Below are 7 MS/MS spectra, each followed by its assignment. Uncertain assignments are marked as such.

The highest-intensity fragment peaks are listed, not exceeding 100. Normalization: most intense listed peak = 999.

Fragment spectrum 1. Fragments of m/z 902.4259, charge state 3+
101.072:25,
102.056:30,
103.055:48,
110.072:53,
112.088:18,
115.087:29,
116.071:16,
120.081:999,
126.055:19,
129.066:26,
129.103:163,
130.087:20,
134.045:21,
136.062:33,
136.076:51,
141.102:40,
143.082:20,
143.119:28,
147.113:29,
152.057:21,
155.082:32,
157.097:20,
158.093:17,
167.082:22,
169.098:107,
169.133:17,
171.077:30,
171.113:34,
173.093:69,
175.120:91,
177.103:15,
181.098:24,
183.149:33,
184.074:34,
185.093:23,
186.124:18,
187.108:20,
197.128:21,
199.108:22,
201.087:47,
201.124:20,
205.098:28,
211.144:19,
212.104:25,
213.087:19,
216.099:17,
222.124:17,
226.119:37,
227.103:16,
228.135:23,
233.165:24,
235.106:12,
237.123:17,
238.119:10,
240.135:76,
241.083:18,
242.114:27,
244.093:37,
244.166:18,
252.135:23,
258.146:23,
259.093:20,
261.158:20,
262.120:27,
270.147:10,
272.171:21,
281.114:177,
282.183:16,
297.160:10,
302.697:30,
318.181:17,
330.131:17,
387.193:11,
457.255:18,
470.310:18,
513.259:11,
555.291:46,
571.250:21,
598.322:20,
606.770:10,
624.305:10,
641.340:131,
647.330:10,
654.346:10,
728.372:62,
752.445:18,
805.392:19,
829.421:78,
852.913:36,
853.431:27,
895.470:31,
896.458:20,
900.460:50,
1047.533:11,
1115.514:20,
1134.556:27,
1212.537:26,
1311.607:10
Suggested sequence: DRITSPY[Phospho]LDAVSTASFATSPSPNAR with an M+1 precursor (80%); or DRITS[Phospho]PYLDAVSTASFATSPSPNAR with an M+1 precursor (15%)
Annotated peaks, taking the likeliest candidate: y1+ 175.120, y4+ 457.255, y6+ 641.340, y7+ 728.372, y8+ 829.421, y9+ 900.460, y10+ 1047.533, y11+ 1134.556, y18++ 896.458, b9++ 571.250, b10+ 1212.537, b10++ 606.770, b11+ 1311.607, y1-NH3+ 158.093, b5-H2O+ 555.291, b21-H2O++ 1115.514, int(AV-CO) 143.119, int(TA-H2O) 155.082, int(SP-CO) 157.097, int(SP-H2O) 167.082, int(VS-H2O) 169.098, int(AV) 171.113, int(TA) 173.093, int(SP) 185.093, int(VS) 187.108, int(PN) 212.104, int(AVS-H2O) 240.135, int(AVS) 258.146, imm(R-NH3) 112.088, imm(F) 120.081, imm(Y) 136.076

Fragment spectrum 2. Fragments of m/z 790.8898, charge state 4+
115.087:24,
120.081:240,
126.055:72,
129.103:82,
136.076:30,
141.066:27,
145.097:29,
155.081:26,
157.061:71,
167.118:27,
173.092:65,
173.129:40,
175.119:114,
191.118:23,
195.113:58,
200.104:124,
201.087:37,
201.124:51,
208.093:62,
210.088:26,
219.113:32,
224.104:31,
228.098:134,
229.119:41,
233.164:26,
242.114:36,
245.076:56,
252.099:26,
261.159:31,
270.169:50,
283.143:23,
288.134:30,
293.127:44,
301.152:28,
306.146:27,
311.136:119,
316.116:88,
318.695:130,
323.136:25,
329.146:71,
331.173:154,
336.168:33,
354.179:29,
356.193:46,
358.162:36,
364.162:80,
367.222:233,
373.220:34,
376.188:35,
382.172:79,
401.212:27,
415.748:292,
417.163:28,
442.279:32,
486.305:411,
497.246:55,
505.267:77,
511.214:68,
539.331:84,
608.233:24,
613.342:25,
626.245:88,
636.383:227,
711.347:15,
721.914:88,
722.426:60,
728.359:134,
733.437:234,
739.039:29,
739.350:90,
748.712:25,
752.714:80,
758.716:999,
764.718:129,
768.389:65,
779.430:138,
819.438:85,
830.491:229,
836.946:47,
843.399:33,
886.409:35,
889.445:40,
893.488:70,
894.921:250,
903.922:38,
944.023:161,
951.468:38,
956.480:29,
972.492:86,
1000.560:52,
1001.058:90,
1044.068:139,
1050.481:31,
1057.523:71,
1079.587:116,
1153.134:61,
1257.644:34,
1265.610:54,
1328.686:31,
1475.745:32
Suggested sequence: SS[Phospho]ATAEDLFASITLDDRPSGSKPPPPPVAR with an M+1 precursor (50%); or S[Phospho]SATAEDLFASITLDDRPSGSKPPPPPVAR with an M+1 precursor (45%); or SSAT[Phospho]AEDLFASITLDDRPSGSKPPPPPVAR with an M+1 precursor (5%)
Annotated peaks, taking the likeliest candidate: y1+ 175.119, y4+ 442.279, y5+ 539.331, y5++ 270.169, y6+ 636.383, y6++ 318.695, y7+ 733.437, y7++ 367.222, y8+ 830.491, y8++ 415.748, y14++ 721.914, y15++ 779.430, y16++ 836.946, y17++ 893.488, y19++ 1000.560, y20++ 1044.068, y21++ 1079.587, b2-H3PO4+ 157.061, b3-H3PO4+ 228.098, b4-H3PO4+ 329.146, int(PSG-H2O) 224.104, int(PSG) 242.114, int(FAS-H2O) 288.134, int(FAS) 306.146, int(AED) 316.116, int(EDL) 358.162, int(DLF) 376.188, int(TAED) 417.163, imm(F) 120.081, y19++ 13C 1001.058

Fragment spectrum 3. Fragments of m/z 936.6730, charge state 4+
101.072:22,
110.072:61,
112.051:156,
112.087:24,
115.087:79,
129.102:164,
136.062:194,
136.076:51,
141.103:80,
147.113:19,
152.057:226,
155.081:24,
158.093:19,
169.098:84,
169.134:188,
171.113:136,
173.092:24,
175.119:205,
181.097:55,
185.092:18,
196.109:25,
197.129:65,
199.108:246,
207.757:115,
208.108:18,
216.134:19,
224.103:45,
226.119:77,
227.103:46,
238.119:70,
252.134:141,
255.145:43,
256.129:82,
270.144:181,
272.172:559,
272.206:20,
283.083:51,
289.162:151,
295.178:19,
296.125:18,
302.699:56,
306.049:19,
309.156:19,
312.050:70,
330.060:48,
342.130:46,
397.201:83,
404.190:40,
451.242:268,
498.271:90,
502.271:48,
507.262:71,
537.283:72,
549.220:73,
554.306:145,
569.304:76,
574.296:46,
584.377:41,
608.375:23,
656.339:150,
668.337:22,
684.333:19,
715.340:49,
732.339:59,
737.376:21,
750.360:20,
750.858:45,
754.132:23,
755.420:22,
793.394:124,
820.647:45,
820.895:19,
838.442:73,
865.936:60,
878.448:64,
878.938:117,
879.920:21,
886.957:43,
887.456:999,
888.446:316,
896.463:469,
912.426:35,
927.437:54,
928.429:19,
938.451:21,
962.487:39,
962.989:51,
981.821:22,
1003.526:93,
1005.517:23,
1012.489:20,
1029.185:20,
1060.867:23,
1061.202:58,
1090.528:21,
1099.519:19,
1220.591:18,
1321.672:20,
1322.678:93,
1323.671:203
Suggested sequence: TPAPAS[Phospho]PEASRIPAES[Phospho]PKANQNAQS[Phospho]PIHSAPEPR (65%); or TPAPAS[Phospho]PEAS[Phospho]RIPAESPKANQNAQS[Phospho]PIHSAPEPR (10%); or TPAPASPEAS[Phospho]RIPAES[Phospho]PKANQNAQS[Phospho]PIHSAPEPR (5%); or something else (20%)
Annotated peaks, taking the likeliest candidate: y1+ 175.119, y2+ 272.172, y4+ 498.271, y5+ 569.304, y6+ 656.339, y7+ 793.394, y7++ 397.201, y9+ 1003.526, y9++ 502.271, b2+ 199.108, b3+ 270.144, y1-NH3+ 158.093, y2-NH3+ 255.145, y18-H3PO4++ 962.487, b2-H2O+ 181.097, b3-H2O+ 252.134, b6-H3PO4+ 507.262, a2+ 171.113, int(SAP-H2O) 238.119, int(SAP) 256.129, imm(Q) 101.072, imm(H) 110.072, imm(R-NH3) 112.087, y18-H3PO4++ 13C 962.989

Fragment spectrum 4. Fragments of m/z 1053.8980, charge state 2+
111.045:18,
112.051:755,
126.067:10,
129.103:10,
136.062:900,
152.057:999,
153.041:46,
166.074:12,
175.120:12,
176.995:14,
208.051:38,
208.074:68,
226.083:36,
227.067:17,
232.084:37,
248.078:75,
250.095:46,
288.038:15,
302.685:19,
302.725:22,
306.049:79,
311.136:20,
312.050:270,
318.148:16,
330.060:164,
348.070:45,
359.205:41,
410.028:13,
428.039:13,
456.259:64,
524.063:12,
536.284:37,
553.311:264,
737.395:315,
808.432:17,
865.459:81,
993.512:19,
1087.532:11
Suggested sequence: EDDNNS[Phospho]DDEQGAPSPPPSR (90%)
Annotated peaks: y1+ 175.120, y3+ 359.205, y4+ 456.259, y5+ 553.311, y7+ 737.395, y8+ 808.432, y9+ 865.459, y10+ 993.512, y5-NH3+ 536.284, b2-H2O+ 227.067

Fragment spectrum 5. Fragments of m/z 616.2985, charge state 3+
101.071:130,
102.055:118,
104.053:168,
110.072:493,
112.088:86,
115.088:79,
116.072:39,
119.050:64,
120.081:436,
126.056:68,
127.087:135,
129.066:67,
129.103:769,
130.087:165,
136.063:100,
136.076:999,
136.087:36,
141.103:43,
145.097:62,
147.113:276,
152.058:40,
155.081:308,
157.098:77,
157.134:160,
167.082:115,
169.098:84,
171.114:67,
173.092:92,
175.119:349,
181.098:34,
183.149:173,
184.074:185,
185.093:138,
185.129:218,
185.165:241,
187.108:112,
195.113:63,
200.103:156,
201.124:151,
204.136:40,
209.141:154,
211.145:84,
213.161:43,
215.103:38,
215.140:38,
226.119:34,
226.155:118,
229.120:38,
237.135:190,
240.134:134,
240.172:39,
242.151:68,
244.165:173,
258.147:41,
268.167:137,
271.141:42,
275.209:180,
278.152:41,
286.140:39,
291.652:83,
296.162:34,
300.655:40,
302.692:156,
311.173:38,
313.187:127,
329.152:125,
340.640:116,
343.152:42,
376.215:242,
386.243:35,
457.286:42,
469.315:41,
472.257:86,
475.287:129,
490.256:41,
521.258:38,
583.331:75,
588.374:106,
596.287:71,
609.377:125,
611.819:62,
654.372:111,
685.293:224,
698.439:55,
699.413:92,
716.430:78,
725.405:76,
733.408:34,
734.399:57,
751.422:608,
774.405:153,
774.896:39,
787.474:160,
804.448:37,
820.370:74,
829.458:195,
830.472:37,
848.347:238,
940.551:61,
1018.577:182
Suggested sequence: HVSYS[Phospho]EYLAQLAEKK with an M+1 precursor (40%); or HVS[Phospho]YSEYLAQLAEKK with an M+1 precursor (30%); or HVSYSEY[Phospho]LAQLAEKK with an M+1 precursor (15%)
Annotated peaks, taking the likeliest candidate: y1+ 147.113, y2+ 275.209, y4+ 475.287, y5+ 588.374, y6+ 716.430, y7+ 787.474, b2+ 237.135, y1-H2O+ 129.103, y1-NH3+ 130.087, y3-H2O+ 386.243, y4-H2O+ 457.286, y6-NH3+ 699.413, b6-H3PO4+ 685.293, b6-H3PO4++ 343.152, b7-H3PO4+ 848.347, a2+ 209.141, int(LAQ) 313.187, imm(Q) 101.071, imm(E) 102.055, imm(H) 110.072, imm(Y) 136.076

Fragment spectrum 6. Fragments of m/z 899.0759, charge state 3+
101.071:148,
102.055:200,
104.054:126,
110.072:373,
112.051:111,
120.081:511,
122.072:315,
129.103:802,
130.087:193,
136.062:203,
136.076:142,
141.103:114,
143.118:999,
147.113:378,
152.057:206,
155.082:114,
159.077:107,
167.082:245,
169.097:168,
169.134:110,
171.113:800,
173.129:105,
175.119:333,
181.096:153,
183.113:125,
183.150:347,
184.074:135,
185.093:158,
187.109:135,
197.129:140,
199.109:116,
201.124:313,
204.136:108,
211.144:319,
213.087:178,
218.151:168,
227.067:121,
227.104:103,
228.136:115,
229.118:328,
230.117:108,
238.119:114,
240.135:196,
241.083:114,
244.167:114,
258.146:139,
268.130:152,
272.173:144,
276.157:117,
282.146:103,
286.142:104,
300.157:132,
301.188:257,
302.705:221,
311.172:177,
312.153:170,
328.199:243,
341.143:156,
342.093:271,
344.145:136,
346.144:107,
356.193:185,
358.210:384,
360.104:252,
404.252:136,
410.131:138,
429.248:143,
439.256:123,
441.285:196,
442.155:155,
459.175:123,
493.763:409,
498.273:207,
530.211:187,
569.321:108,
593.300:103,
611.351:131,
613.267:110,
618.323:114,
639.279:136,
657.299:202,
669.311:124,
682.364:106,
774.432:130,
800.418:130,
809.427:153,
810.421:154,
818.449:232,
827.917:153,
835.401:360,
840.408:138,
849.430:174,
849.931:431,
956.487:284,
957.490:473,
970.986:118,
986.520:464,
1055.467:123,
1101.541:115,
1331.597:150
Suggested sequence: LDT[Phospho]PTM[Oxidation]PSTPLLDDDPDQLEKEK with an M+1 precursor (80%); or LDTPTM[Oxidation]PST[Phospho]PLLDDDPDQLEKEK with an M+1 precursor (10%); or LDTPTM[Oxidation]PS[Phospho]TPLLDDDPDQLEKEK with an M+1 precursor (5%)
Annotated peaks, taking the likeliest candidate: y1+ 147.113, y2+ 276.157, y3+ 404.252, y6+ 774.432, y8+ 986.520, y8++ 493.763, y9+ 1101.541, y11+ 1331.597, y14++ 827.917, b2+ 229.118, b3+ 410.131, y1-H2O+ 129.103, y1-NH3+ 130.087, y2-H2O+ 258.146, b3-H3PO4+ 312.153, b6-H3PO4+ 657.299, a2+ 201.124, imm(Q) 101.071, imm(E) 102.055, imm(M) 104.054

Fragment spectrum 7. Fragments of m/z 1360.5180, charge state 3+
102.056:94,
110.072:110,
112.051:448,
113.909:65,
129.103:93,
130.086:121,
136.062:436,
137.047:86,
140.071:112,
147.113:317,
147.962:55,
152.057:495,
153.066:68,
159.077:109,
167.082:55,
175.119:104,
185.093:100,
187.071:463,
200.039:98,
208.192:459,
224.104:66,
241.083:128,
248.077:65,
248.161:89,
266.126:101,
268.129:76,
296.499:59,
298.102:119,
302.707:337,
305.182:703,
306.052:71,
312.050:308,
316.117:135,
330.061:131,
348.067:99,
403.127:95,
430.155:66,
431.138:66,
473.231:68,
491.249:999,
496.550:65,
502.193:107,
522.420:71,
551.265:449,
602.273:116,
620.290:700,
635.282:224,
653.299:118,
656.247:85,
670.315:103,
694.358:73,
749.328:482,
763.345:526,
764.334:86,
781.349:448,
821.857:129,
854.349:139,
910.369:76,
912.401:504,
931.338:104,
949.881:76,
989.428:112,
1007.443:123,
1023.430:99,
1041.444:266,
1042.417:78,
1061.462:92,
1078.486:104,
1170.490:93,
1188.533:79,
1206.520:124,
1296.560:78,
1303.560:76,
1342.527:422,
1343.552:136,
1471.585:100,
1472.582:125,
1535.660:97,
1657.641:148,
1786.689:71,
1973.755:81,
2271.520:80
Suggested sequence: ETPTSHQPEAQDDVS[Phospho]M[Oxidation]ADAGEEGEEGDEEYEEGEGTK with an M+1 precursor (99%)
Annotated peaks: y1+ 147.113, y2+ 248.161, y3+ 305.182, y5+ 491.249, y6+ 620.290, y7+ 749.328, y8+ 912.401, y9+ 1041.444, y10+ 1170.490, y12+ 1342.527, y13+ 1471.585, y15+ 1657.641, y16+ 1786.689, b6+ 653.299, b7+ 781.349, b9+ 1007.443, b10+ 1078.486, b11+ 1206.520, b14+ 1535.660, y1-H2O+ 129.103, y1-NH3+ 130.086, y5-H2O+ 473.231, y6-H2O+ 602.273, y9-H2O+ 1023.430, b6-H2O+ 635.282, b7-H2O+ 763.345, b7-NH3+ 764.334, b9-H2O+ 989.428, b10-NH3+ 1061.462, b11-H2O+ 1188.533, b12-H2O+ 1303.560, a1+ 102.056, int(GT) 159.077, int(AD) 187.071, int(HQ) 266.126, int(GEE-H2O) 298.102, int(GEE) 316.117, int(AQDD) 430.155, imm(H) 110.072, y13+ 13C 1472.582

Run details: The sample was prepared from Neurospora crassa. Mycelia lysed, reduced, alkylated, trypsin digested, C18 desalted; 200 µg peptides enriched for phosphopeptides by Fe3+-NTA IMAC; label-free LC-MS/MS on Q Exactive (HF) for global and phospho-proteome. The enzyme used for digestion was trypsin.